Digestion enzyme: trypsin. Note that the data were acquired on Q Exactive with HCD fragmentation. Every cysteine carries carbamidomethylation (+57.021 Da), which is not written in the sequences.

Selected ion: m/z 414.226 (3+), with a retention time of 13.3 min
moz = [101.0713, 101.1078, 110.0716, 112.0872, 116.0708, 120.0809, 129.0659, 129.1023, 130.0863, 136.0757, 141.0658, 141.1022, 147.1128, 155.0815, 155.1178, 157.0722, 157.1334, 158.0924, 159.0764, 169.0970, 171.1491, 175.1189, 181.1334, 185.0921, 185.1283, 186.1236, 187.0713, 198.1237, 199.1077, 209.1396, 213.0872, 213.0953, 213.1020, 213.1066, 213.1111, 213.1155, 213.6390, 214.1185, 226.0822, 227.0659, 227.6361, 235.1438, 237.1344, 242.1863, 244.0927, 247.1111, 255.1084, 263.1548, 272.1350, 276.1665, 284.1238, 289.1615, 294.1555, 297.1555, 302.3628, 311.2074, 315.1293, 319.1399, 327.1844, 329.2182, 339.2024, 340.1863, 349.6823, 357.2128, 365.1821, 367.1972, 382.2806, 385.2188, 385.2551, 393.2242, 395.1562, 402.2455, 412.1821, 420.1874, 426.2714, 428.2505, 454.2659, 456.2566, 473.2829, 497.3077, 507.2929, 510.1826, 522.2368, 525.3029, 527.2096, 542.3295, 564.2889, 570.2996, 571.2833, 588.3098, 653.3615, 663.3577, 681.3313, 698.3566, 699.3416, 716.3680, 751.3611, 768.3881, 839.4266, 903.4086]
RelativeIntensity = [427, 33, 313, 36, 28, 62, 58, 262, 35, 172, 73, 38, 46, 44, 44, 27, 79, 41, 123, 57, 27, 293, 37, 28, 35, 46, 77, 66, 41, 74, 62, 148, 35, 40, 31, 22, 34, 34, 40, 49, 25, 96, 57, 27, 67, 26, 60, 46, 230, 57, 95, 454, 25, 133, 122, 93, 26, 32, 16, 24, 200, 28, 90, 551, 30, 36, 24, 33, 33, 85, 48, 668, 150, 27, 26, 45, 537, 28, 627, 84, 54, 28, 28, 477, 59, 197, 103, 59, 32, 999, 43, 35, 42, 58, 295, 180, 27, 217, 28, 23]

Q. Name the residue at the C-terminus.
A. R (arginine).

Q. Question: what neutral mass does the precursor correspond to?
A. (m/z − 1.00728) × 3 = 1239.656 Da.

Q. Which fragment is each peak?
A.
101.0713 Q immonium
101.1078 a1
112.0872 R-NH3 immonium
141.1022 int PA-CO
157.1334 int AI-CO
158.0924 y1-NH3
159.0764 int DA-CO
169.0970 int PA
175.1189 y1
185.0921 int DP-CO
185.1283 int AI
187.0713 int DA
213.0872 int DP
227.6361 b4^2
242.1863 b2
244.0927 int QD
263.1548 b5^2
272.1350 y2-NH3
284.1238 int DPA
289.1615 y2
297.1555 int PAQ
315.1293 int AQD
327.1844 b6^2
329.2182 a3
339.2024 b3-H2O
340.1863 b3-NH3
349.6823 y6-H2O^2
357.2128 b3
385.2188 y3-NH3
402.2455 y3
412.1821 int DPAQ
426.2714 a4
454.2659 b4
456.2566 y4-NH3
473.2829 y4
497.3077 a5
507.2929 b5-H2O
525.3029 b5
570.2996 y5-H2O
571.2833 y5-NH3
588.3098 y5
653.3615 b6
698.3566 y6-H2O
699.3416 y6-NH3
716.3680 y6
751.3611 b7-NH3
768.3881 b7
839.4266 b8

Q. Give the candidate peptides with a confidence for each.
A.
1. KIDPAQDAINR [0.99]